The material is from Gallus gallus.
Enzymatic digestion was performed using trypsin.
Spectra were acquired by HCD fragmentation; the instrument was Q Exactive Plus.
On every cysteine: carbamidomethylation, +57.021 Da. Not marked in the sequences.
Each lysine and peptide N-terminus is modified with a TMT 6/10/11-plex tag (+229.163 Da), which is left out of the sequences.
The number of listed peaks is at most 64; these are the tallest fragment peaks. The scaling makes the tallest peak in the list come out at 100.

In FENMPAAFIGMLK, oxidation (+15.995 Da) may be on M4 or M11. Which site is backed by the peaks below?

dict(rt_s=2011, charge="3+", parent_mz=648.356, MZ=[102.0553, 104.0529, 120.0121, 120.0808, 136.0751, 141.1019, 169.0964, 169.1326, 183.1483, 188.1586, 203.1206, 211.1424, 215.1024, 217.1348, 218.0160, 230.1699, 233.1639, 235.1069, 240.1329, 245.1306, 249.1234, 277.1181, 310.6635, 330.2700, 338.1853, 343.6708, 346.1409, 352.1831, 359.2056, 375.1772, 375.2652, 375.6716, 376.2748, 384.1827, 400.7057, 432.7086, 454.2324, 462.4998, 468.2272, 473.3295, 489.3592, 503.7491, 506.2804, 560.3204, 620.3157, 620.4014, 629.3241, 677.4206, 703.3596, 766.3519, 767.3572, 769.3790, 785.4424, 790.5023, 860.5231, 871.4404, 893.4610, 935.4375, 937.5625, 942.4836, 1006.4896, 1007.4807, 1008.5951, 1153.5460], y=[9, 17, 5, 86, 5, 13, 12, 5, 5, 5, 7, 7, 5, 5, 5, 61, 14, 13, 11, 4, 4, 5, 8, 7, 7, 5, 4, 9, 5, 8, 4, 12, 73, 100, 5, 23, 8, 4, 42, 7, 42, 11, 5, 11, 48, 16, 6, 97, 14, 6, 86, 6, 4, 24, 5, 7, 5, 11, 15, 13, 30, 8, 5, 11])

The modification must be on M4, not on M11, to fit y4 at 677.4206, b4 at 767.3572 and b7 at 1006.4896. The position is M4, as in FENM[+15.9949]PAAFIGMLK.

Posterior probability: 99%
Annotation: Imm-E 102.0553; Imm-M 104.0529; Imm-F 120.0808; internal-PA-CO 141.1019; internal-PA 169.0964; internal-ML-CO 217.1348; tag ion 230.1699; internal-PAA 240.1329; internal-ML 245.1306; y1 376.2748; y2 489.3592; b2 506.2804; b3 620.3157; y3 620.4014; y4 677.4206; b4-CH4SO 703.3596; b4 767.3572; y5 790.5023; b6 935.4375; y6 937.5625; b7-CH4SO 942.4836; b7 1006.4896; y7 1008.5951; b8 1153.5460